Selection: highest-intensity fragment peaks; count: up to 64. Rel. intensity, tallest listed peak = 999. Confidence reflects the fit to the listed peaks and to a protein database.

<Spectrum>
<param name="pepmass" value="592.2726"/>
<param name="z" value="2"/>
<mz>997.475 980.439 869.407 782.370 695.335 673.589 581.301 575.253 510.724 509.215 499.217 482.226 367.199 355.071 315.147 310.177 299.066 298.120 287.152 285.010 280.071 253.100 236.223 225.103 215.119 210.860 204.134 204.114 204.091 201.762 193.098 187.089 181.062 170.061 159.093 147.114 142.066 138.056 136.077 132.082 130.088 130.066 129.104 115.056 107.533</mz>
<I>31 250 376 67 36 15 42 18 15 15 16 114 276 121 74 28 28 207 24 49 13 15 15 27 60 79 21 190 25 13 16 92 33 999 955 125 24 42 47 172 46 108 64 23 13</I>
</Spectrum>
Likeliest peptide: WQSSNVN(+0.98)GYK
Match confidence: 0.99
Close rivals: none in contention
Elemental formula: C52H74N14O18 | Calculated monoisotopic mass: 1182.5306 Da | Precursor error: +0.1 ppm | Neutral mass: 1182.531 Da
Ions assigned: 147.114 [y1], 310.177 [y2], 367.199 [y3], 482.226 [y4], 581.301 [y5], 695.335 [y6], 782.370 [y7], 869.407 [y8], 997.475 [y9], 315.147 [b2], 129.104 [y1-H2O], 130.088 [y1-NH3], 980.439 [y9-NH3], 298.120 [b2-NH3], 287.152 [a2], 136.077 [imm Y], 159.093 [imm W]

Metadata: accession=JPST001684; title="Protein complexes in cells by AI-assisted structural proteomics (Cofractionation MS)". The sample was prepared from Bacillus subtilis subsp. subtilis str. 168. Sample details: strain: 168. Proteins were digested with trypsin. MS used: Q Exactive.